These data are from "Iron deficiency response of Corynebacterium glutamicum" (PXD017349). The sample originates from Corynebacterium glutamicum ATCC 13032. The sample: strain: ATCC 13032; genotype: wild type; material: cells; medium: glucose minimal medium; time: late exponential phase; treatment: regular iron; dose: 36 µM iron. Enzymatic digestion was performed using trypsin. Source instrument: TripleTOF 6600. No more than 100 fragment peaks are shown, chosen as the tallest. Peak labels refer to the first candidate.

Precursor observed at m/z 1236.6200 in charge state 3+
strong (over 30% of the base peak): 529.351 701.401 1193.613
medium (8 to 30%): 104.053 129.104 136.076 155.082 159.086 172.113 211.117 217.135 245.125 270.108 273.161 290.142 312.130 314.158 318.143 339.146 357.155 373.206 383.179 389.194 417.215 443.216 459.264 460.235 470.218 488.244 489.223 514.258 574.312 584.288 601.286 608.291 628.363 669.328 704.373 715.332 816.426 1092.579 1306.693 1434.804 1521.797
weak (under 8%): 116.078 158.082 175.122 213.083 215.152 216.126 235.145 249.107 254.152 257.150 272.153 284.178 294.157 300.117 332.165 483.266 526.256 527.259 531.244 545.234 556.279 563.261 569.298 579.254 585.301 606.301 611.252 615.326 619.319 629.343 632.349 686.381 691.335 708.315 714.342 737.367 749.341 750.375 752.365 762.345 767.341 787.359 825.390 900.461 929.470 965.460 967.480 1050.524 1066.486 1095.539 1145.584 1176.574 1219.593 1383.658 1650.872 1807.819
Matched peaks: 175.122 [y1 +R], 529.351 [y5], 701.401 [y7 +GD], 816.426 [y8 +D], 1092.579 [y10 +YI], 1193.613 [y11 +T], 1306.693 [y12 +I], 1434.804 [y13 +K], 1650.872 [y15 +ES], 332.165 [b3 +MLS], 1176.574 [y11-NH3], 314.158 [b3-H2O], 714.342 [b7-H2O], 217.135 [a2], 270.108 [int DPG], 417.215 [int PGYV], 104.053 [imm M], 136.076 [imm Y]
Putative peptide: MLSETGLITFDPGYVSTGSTESKITYIDGDAGILR (prob. 90%)
Chemical formula: C163H259N39O57S; Theoretical neutral mass: 3706.8288 Da; Protein match: Citrate synthase (gltA, P42457); Residues: 42-76; Taxon: Corynebacterium glutamicum; Order taken from the database: M1-S3, E4-T20, E21-S22, Y26-I27, G29-D30, A31-L34